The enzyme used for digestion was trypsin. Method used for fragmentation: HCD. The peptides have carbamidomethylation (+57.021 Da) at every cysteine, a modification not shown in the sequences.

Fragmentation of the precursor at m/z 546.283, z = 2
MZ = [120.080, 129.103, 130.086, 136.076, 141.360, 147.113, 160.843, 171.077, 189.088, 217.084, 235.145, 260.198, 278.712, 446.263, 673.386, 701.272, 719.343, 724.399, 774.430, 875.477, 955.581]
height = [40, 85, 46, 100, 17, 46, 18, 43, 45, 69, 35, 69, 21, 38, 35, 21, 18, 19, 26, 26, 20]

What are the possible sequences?
TDTTNIADIK
Confidence in the match: very high, 99%

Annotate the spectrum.
y1-H2O	129.10
y1-NH3	130.09
y1	147.11
a2	189.09
b2	217.08
y2	260.20
y4	446.26
y6	673.39
y7	774.43
y8	875.48